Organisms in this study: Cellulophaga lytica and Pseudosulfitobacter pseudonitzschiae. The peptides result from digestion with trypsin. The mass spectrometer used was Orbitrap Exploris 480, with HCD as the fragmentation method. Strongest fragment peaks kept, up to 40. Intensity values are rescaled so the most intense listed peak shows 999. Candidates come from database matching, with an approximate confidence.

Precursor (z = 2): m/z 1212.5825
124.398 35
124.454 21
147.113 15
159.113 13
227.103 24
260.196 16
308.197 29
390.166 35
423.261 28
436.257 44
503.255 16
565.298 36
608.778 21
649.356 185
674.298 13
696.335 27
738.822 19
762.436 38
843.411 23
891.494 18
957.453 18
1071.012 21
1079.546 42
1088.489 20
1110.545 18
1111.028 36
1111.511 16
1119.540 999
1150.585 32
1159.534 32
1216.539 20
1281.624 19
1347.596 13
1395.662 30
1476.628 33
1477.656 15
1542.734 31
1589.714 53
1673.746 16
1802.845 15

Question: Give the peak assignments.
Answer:
y1 +K: 147.113
y2 +L: 260.196
y3 +Y: 423.261
y5 +PE: 649.356
y6 +L: 762.436
y7 +Q[Deamidated]: 891.494
y9 +GM: 1079.546
y10 +A: 1150.585
y11 +M: 1281.624
y12 +N: 1395.662
y13 +F: 1542.734
y18++: 1071.012
y19++ +P: 1119.540
y19-H2O++: 1110.545
y19-NH3++: 1111.028
a2: 159.113
PE internal: 227.103
PPL internal: 308.197
PEY internal: 390.166
PPLQ internal: 436.257
PPLQE internal: 565.298
PPLQEM internal: 696.335

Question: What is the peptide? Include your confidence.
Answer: SVPPLQEMFNMAGMQ[Deamidated]LPEYLK - 90%

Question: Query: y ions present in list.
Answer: y1, y2, y3, y5, y6, y7, y9, y10, y11, y12, y13, y18 and y19.

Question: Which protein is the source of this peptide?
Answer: Band 7 protein (Celly_1033, F0REQ7, Cellulophaga lytica), residues 433 to 453.